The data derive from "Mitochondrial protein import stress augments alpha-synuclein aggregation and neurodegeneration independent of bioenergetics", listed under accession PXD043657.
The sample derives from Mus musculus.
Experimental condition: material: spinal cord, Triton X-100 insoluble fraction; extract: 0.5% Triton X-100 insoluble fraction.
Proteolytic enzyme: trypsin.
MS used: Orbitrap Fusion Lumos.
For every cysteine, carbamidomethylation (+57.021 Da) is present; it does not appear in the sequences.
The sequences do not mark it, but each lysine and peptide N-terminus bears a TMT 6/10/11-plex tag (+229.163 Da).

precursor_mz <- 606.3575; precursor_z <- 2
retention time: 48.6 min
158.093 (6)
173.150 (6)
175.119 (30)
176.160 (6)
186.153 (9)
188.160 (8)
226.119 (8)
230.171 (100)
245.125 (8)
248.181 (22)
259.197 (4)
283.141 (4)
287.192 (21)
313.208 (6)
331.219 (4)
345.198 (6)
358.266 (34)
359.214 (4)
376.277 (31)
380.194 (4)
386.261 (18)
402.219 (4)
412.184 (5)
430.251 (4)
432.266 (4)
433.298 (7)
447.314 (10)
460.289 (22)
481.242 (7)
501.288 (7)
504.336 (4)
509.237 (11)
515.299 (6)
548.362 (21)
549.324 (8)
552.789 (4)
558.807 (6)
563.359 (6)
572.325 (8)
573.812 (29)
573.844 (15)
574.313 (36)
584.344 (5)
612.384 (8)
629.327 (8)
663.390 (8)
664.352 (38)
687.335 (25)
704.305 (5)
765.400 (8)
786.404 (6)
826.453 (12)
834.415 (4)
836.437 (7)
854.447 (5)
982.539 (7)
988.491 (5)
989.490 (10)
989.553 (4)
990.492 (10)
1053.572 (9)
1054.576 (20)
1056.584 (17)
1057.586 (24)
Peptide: GVYDTAK - 0.99
Elemental formula: C49[13C]8H92N10[15N]2O16
Share of listed intensity explained: 40%
Bond coverage: 6 of 6
Taxon: Mus musculus
Specificity: one end was not made by the enzyme
Fragment assignments: 376.277 -> y1+ +K; 447.314 -> y2+ +A; 548.362 -> y3+ +T; 663.390 -> y4+ +D; 826.453 -> y5+ +Y; 287.192 -> b1+ +G; 386.261 -> b2+ +V; 549.324 -> b3+ +Y; 664.352 -> b4+ +D; 765.400 -> b5+ +T; 836.437 -> b6+ +A; 259.197 -> a1+; 358.266 -> a2+; 230.171 -> tag ion